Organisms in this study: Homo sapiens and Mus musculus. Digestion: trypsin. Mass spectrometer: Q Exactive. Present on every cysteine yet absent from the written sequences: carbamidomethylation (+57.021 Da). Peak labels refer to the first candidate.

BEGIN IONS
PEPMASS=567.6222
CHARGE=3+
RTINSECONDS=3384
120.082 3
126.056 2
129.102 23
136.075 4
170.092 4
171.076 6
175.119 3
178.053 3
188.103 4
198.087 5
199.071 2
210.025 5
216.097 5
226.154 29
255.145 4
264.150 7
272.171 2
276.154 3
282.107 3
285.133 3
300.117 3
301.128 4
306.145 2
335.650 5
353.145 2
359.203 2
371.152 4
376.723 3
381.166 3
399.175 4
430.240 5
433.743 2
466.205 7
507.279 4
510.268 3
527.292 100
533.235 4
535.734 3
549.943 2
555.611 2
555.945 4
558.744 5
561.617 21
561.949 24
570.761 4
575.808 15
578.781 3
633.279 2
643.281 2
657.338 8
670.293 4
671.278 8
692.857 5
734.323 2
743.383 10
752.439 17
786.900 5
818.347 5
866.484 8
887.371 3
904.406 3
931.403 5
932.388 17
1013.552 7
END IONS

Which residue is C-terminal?
R, arginine.

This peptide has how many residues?
Residues: 15.

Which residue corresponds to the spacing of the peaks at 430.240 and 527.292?
Spacing 97.052 -> proline (P), residue mass 97.053.

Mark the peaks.
527.292: y5, 226.154: int. PK, 561.949: p-NH3 3+, 561.617: p-H2O 3+, 932.388: b8-NH3, 752.439: y7, 575.808: y10 2+, 743.383: y13 2+, 657.338: y11 2+, 866.484: y8, 671.278: b6-NH3, 1013.552: y9, 466.205: b8-H2O 2+, 264.150: y5 2+, 692.857: y12 2+, 818.347: b7-NH3, 430.240: y4, 786.900: y14 2+, 335.650: b6-H2O 2+, 216.097: b2, 198.087: b2-H2O, 931.403: b8-H2O, 399.175: int. HFN, 136.075: immonium Y, 533.235: b5-H2O, 670.293: b6-H2O, 188.103: a2, 507.279: y9 2+, 371.152: b4-NH3, 255.145: y2-NH3, 301.128: int. YH, 300.117: b3-NH3, 175.119: y1, 285.133: int. HF, 120.082: immonium F, 376.723: y7 2+, 578.781: b10-H2O 2+, 510.268: y5-NH3, 199.071: b2-NH3, 433.743: y8 2+, 359.203: y3, 272.171: y2

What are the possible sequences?
QSTAYHFNPKPASPR [99%]